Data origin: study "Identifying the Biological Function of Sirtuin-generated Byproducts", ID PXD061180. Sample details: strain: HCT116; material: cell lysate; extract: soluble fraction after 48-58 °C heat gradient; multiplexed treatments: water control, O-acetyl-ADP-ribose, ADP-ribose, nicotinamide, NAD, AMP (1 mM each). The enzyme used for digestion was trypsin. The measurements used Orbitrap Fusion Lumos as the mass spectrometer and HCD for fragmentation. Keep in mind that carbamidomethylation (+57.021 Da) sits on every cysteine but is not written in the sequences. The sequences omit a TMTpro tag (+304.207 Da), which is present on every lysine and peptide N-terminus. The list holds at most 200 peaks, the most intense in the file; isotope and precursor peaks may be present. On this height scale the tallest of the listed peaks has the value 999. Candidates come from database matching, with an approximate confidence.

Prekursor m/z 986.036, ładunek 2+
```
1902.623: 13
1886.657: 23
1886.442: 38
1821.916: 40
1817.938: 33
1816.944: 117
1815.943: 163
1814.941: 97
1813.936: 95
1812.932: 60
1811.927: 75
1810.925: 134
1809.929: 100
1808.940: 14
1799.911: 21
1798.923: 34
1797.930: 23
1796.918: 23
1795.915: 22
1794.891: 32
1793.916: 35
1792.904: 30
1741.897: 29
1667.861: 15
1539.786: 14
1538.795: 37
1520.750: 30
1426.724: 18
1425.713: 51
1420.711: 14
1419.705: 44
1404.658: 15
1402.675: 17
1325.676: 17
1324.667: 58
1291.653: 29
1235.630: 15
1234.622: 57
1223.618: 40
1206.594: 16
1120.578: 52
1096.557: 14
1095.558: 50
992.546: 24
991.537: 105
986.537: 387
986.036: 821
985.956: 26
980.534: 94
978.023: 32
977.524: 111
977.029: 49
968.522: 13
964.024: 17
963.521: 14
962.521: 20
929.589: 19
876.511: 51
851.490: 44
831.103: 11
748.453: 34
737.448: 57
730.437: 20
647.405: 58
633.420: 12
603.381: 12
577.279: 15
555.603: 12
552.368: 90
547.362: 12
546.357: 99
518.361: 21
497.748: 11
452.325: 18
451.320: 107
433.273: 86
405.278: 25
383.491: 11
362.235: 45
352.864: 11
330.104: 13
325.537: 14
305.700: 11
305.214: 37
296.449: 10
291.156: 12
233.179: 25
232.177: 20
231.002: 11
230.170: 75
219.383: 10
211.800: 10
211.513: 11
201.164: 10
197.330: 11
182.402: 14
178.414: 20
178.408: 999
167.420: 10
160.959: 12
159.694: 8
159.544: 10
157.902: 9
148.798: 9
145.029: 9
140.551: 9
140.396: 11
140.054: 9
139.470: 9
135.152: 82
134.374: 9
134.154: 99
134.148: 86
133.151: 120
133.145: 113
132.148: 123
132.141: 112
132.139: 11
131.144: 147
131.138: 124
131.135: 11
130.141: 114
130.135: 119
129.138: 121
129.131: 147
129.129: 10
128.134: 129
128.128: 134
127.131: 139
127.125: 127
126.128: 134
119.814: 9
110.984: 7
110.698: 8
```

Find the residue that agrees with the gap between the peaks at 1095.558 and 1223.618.
Delta = 128.060; match: glutamine (Q) (residue mass 128.059).

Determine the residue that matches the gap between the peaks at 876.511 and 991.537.
A gap of 115.026 fits aspartate (D), residue mass 115.027.

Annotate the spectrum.
126.128,reporter ion
127.125,reporter ion
127.131,reporter ion
128.128,reporter ion
128.134,reporter ion
129.129,reporter ion
129.131,reporter ion
129.138,reporter ion
130.135,reporter ion
130.141,reporter ion
131.135,reporter ion
131.138,reporter ion
131.144,reporter ion
132.139,reporter ion
132.141,reporter ion
132.148,reporter ion
133.145,reporter ion
133.151,reporter ion
134.148,reporter ion
134.154,reporter ion
135.152,reporter ion
305.214,tag ion
362.235,b1
405.278,a2
433.273,b2
451.320,y1
452.325,y1 13C
518.361,a3
546.357,b3
547.362,b3 13C
552.368,y2
647.405,b4
730.437,b5-H2O
737.448,y4
748.453,b5
851.490,y5
876.511,b6
962.521,y6-H2O
963.521,y6-H2O 13C
977.029,precursor-H2O++
977.524,precursor-NH3++
978.023,precursor-NH3++ 13C
980.534,y6
986.036,precursor++
986.537,precursor++ 13C
991.537,b7
992.546,b7 13C
1095.558,y7
1096.557,y7 13C
1120.578,b8
1206.594,y8-NH3
1223.618,y8
1234.622,b9
1235.630,b9 13C
1291.653,b10
1324.667,y9
1325.676,y9 13C
1402.675,b11-NH3
1419.705,b11
1420.711,b11 13C
1425.713,y10
1426.724,y10 13C
1520.750,b12
1538.795,y11
1539.786,y11 13C

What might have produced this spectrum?
1. GALTTQDENGQTK - firm, 99%

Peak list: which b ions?
b1, b2, b3, b4, b5, b6, b7, b8, b9, b10, b11 and b12.

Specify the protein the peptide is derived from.
A-kinase anchor protein 8-like (AKAP8L, Q9ULX6), residues 350 to 362.